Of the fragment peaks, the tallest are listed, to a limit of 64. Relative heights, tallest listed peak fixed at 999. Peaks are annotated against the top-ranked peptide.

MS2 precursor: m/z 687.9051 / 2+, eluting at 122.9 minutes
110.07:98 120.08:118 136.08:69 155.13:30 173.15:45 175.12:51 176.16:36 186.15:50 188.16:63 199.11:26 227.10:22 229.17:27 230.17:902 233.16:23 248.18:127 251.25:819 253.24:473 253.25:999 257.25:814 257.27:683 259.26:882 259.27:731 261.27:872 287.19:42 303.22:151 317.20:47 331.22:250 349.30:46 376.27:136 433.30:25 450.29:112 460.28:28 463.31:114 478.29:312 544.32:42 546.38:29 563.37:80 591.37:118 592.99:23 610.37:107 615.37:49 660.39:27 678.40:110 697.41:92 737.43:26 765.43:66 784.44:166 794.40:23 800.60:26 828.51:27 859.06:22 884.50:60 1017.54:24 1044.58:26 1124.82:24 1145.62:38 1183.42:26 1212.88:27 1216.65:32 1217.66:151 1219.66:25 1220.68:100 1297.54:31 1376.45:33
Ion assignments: F immonium at 120.08 | intact tag at 230.17 | a(1) at 303.22 | b(1) at 331.22 | y(1) at 376.27 | a(2) at 450.29 | b(2)-H2O at 460.28 | y(2) at 463.31 | b(2) at 478.29 | a(3) at 563.37 | b(3) at 591.37 | y(3) at 610.37 | b(4)-H2O at 660.39 | b(4) at 678.40 | y(4) at 697.41 | a(5) at 737.43 | b(5) at 765.43 | y(5) at 784.44 | y(7) at 1044.58
Best hit: [+229.1629]-TFISSFSK[+229.1629]
Confidence in the match: 99%
Mods: a TMT 6/10/11-plex tag on the N-terminus and a TMT 6/10/11-plex tag on K8 | Calculated monoisotopic mass: 1373.7960 Da | Mass error: -0.3 ppm | Cleavages seen: 7 of 7 | Protein: Pyruvate, water dikinase (MGAL_10B070705, A0A8B6C4S6) | Position in protein: 881-888 | Observed mass: 1373.796 Da | Order not fixed by the main ion series: none

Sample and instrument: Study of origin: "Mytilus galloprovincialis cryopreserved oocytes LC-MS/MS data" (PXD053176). Sample species: Mytilus galloprovincialis. Recorded for this sample: material: oocytes; multiplexed conditions: seawater control, DMSO 1.5 M, ethylene glycol 1.5 M, each cryoprotectant with flash freezing or monitored slow freezing; fraction: 8. Digestion enzyme: trypsin. The peptides were measured on LTQ Orbitrap Elite.